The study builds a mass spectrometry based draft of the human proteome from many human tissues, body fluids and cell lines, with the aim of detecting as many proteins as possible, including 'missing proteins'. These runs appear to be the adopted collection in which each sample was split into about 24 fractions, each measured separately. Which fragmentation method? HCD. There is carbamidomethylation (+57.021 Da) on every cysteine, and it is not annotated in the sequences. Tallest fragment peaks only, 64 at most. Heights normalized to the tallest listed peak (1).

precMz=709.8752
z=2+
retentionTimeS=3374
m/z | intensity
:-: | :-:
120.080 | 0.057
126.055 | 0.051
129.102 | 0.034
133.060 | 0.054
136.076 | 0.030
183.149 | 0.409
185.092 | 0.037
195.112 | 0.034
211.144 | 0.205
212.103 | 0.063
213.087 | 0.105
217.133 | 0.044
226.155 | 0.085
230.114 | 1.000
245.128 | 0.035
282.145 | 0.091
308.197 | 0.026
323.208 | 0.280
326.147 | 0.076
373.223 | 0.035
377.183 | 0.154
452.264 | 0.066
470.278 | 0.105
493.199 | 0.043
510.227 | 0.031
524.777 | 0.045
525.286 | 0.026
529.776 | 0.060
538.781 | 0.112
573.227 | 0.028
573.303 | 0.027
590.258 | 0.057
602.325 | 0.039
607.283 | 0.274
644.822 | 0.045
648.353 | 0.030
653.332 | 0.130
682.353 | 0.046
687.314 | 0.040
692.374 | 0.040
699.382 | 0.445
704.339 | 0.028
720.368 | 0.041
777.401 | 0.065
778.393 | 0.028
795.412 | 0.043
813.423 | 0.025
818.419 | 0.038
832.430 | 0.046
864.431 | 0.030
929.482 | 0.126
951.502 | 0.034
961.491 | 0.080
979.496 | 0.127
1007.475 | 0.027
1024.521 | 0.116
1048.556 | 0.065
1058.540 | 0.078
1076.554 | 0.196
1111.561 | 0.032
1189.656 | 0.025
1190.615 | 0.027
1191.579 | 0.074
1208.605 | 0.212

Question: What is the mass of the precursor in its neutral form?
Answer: Using (m/z − 1.00728) × 2, the mass is 1417.736 Da.

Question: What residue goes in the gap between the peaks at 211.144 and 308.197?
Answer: The two peaks differ by 97.053; this matches proline (P), residue mass 97.053.

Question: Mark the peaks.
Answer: 133.06 (y1 +N); 230.11 (y2 +P); 377.18 (y3 +F); 602.33 (y5 +PK); 699.38 (y6 +P); 813.42 (y7 +N); 1024.52 (y9 +PN); 1111.56 (y10 +S); 1208.61 (y11 +P); 653.33 (y12++ +P); 211.14 (b2 +LP); 308.20 (b3 +P); 720.37 (b7); 212.10 (y2-H2O); 213.09 (y2-NH3); 682.35 (y6-NH3); 1191.58 (y11-NH3); 644.82 (y12-NH3++); 183.15 (a2); 692.37 (a7); 185.09 (int(PS)); 195.11 (int(PP)); 217.13 (int(FP-CO)); 226.16 (int(PK)); 245.13 (int(FP)); 282.15 (int(PPS)); 323.21 (int(PPK)); 326.15 (int(PNN)); 373.22 (int(PKF)); 470.28 (int(PPKF)); 510.23 (int(PSPNN)); 607.28 (int(PPSPNN)); 120.08 (Imm-F)

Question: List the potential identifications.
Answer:
#1 LPPSPNNPPKFPN [0.99]

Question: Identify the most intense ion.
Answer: mz=230.114; ion=y2; description=the last 2 residues (PN), charge 1+

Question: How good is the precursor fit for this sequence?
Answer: +0.3 ppm, based on a calculated m/z of 709.8750.